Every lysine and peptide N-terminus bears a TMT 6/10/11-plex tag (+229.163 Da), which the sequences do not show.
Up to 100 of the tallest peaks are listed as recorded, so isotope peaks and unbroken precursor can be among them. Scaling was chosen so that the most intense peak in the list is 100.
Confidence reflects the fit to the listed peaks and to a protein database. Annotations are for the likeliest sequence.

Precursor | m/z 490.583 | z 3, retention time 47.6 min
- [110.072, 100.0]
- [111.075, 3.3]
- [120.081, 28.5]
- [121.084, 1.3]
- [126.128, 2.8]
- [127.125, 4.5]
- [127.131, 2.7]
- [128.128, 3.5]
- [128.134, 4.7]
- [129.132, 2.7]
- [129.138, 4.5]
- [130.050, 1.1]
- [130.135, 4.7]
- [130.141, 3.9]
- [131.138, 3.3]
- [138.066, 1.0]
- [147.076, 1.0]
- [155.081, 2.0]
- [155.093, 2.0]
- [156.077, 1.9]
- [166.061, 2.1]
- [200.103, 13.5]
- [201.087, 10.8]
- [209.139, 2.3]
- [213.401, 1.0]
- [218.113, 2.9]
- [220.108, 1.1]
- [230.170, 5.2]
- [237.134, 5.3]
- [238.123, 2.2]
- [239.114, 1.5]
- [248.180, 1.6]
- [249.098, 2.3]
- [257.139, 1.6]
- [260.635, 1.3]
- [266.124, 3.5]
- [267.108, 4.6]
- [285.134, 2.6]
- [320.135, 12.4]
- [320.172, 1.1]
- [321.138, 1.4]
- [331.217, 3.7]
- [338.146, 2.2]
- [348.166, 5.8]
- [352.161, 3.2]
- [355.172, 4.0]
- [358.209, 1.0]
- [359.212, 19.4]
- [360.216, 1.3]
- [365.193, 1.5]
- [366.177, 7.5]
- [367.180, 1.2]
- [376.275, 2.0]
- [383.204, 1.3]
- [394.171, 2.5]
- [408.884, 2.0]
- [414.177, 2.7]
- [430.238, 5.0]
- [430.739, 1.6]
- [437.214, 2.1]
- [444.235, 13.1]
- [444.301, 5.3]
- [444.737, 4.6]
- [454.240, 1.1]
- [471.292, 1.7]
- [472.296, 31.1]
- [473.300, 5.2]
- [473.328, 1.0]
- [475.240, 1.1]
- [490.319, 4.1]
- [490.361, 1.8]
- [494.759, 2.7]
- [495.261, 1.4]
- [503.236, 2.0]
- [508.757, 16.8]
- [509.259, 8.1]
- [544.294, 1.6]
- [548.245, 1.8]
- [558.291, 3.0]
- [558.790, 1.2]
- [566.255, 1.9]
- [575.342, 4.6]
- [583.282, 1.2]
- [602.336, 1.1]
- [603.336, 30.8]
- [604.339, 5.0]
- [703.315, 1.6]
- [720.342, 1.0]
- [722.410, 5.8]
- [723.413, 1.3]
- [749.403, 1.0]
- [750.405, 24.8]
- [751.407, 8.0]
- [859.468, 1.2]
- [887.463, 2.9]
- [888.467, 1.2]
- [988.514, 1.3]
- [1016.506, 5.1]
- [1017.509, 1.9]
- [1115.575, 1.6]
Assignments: 218.113: y2 +QA, 355.172: y3 +H, 454.240: y4 +V, 583.282: y5 +E, 720.342: y6 +H, 359.212: b1 +E, 472.296: b2 +L, 603.336: b3 +M, 750.405: b4 +F, 887.463: b5 +H, 444.235: b5++, 1016.506: b6 +E, 508.757: b6++, 1115.575: b7 +V, 558.291: b7++, 200.103: y2-H2O, 201.087: y2-NH3, 338.146: y3-NH3, 437.214: y4-NH3, 566.255: y5-NH3, 703.315: y6-NH3, 352.161: y6-NH3++, 331.217: a1, 444.301: a2, 575.342: a3, 722.410: a4, 859.468: a5, 988.514: a6, 209.139: int(VH-CO), 237.134: int(VH), 239.114: int(HE-CO), 249.098: int(HE-H2O), 257.139: int(FH-CO), 266.124: int(HQ), 267.108: int(HE), 285.134: int(FH), 348.166: int(HEV-H2O), 365.193: int(VHQ), 366.177: int(HEV), 414.177: int(FHE), 503.236: int(HEVH), 110.072: imm H, 120.081: imm F, 230.170: whole tag, 126.128: reporter ion, 127.125: reporter ion, 127.131: reporter ion, 128.128: reporter ion, 128.134: reporter ion, 129.132: reporter ion, 129.138: reporter ion, 130.135: reporter ion, 130.141: reporter ion, 131.138: reporter ion, 111.075: imm H isotope, 121.084: imm F isotope, 360.216: b1 isotope, 367.180: int(HEV) isotope, 444.737: b5++ isotope, 473.300: b2 isotope, 509.259: b6++ isotope, 558.790: b7++ isotope, 604.339: b3 isotope, 723.413: a4 isotope, 751.407: b4 isotope, 888.467: b5 isotope, 1017.509: b6 isotope
Candidates:
1) ELMFHEVHQA (confidence 99%)
PTMs: only the fixed ones | Chemical formula: C63[13C]4H101N16[15N]O18S | Explained intensity: 87% | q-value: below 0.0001 | Organism: Equus caballus | Neutral mass: 1468.727 Da

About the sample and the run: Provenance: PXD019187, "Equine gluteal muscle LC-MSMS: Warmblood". Material from Equus caballus was analysed. The proteins were cleaved with trypsin. Spectrometer: Q Exactive HF.